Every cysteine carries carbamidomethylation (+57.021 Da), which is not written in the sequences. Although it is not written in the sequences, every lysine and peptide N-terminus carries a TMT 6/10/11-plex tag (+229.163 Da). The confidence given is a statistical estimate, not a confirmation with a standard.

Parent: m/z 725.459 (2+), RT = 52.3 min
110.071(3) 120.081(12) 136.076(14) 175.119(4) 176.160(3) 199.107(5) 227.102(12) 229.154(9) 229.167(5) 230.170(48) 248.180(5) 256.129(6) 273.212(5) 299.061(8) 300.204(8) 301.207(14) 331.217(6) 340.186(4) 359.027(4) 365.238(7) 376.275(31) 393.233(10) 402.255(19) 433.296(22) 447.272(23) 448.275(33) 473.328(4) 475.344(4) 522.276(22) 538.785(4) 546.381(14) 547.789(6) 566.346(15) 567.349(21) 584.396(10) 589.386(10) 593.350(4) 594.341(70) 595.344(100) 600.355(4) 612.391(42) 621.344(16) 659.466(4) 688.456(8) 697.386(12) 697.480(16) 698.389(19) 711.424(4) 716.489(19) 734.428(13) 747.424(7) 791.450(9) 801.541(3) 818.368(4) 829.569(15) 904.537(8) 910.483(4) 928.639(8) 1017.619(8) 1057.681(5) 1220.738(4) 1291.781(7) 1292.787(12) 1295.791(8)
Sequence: YEVLGLLGK
Match confidence: confident, 99%
Other contenders: -
Mods: only the fixed ones | Theoretical neutral mass: 1448.9008 Da | Observed mass: 1448.903 Da | Order taken from the database: none
Fragment assignments:
- 376.275: y1
- 433.296: y2
- 546.381: y3
- 659.466: y4
- 716.489: y5
- 829.569: y6
- 928.639: y7
- 1057.681: y8
- 393.233: b1
- 522.276: b2
- 621.344: b3
- 734.428: b4
- 791.450: b5
- 904.537: b6
- 1017.619: b7
- 365.238: a1
- 593.350: a3
- 136.076: immonium Y
- 230.170: whole tag

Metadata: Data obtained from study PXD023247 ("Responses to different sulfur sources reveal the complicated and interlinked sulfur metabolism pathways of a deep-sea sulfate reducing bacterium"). The material is from Oceanidesulfovibrio marinus. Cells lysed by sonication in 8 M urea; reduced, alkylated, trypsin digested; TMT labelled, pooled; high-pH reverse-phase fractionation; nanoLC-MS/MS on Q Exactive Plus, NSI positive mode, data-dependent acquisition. Experimental condition: run type: fraction series; strain: CS1; material: cells. Cleavage enzyme: trypsin. These are HCD spectra acquired on Q Exactive Plus.